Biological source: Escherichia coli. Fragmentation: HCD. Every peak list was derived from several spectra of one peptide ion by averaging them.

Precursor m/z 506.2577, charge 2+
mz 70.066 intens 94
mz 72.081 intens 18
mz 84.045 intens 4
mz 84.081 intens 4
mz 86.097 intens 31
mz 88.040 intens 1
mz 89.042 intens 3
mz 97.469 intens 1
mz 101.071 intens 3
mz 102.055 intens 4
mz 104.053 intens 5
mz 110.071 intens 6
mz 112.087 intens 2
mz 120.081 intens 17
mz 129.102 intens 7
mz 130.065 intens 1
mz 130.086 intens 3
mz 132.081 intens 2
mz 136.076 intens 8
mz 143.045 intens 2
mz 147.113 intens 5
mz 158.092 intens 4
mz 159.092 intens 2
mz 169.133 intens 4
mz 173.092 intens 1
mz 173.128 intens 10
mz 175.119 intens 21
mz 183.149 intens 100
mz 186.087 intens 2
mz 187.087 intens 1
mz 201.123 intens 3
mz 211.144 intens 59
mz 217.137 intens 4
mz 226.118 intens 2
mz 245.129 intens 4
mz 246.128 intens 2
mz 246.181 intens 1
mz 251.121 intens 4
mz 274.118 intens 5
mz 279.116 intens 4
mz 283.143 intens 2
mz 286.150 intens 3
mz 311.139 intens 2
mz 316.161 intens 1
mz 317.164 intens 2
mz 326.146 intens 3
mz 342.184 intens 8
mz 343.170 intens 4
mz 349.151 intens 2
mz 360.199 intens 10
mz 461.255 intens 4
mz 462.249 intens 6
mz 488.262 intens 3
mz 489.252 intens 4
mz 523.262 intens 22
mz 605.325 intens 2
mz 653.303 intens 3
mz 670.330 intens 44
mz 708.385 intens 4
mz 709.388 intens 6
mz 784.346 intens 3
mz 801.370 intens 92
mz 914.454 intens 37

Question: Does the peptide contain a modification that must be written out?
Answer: None.

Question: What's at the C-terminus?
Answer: The residue is arginine (R).

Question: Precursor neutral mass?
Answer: Computed: 1010.501 Da. Method: (m/z − 1.00728) × 2.

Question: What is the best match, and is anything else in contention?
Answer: PLMFYGQR (prob. 0.99)

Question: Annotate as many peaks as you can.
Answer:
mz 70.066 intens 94 P immonium
mz 72.081 intens 18 ?
mz 84.045 intens 4 Q-NH3 immonium
mz 84.081 intens 4 ?
mz 86.097 intens 31 L/I immonium
mz 88.040 intens 1 ?
mz 89.042 intens 3 ?
mz 97.469 intens 1 ?
mz 101.071 intens 3 Q immonium
mz 102.055 intens 4 ?
mz 104.053 intens 5 M immonium
mz 110.071 intens 6 ?
mz 112.087 intens 2 R-NH3 immonium
mz 120.081 intens 17 F immonium
mz 129.102 intens 7 ?
mz 130.065 intens 1 ?
mz 130.086 intens 3 ?
mz 132.081 intens 2 ?
mz 136.076 intens 8 Y immonium
mz 143.045 intens 2 ?
mz 147.113 intens 5 ?
mz 158.092 intens 4 y1-NH3
mz 159.092 intens 2 ?
mz 169.133 intens 4 ?
mz 173.092 intens 1 ?
mz 173.128 intens 10 ?
mz 175.119 intens 21 y1
mz 183.149 intens 100 a2
mz 186.087 intens 2 int(GQ)
mz 187.087 intens 1 ?
mz 201.123 intens 3 ?
mz 211.144 intens 59 b2
mz 217.137 intens 4 int(LM-CO)
mz 226.118 intens 2 ?
mz 245.129 intens 4 int(LM)
mz 246.128 intens 2 int(LM) isotope
mz 246.181 intens 1 ?
mz 251.121 intens 4 int(MF-CO)
mz 274.118 intens 5 ?
mz 279.116 intens 4 int(MF)
mz 283.143 intens 2 int(FY-CO)
mz 286.150 intens 3 y2-NH3
mz 311.139 intens 2 int(FY)
mz 316.161 intens 1 ?
mz 317.164 intens 2 ?
mz 326.146 intens 3 ?
mz 342.184 intens 8 b3
mz 343.170 intens 4 y3-NH3
mz 349.151 intens 2 int(YGQ)
mz 360.199 intens 10 y3
mz 461.255 intens 4 a4
mz 462.249 intens 6 ?
mz 488.262 intens 3 ?
mz 489.252 intens 4 b4
mz 523.262 intens 22 y4
mz 605.325 intens 2 ?
mz 653.303 intens 3 y5-NH3
mz 670.330 intens 44 y5
mz 708.385 intens 4 ?
mz 709.388 intens 6 ?
mz 784.346 intens 3 y6-NH3
mz 801.370 intens 92 y6
mz 914.454 intens 37 y7

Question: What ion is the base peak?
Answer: Assignment for m/z 183.149: a2, i.e. the first 2 residues (PL), charge 1+, minus CO.

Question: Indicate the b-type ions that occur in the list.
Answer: b2, b3 and b4.

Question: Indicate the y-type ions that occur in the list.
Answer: y1, y3, y4, y5, y6 and y7.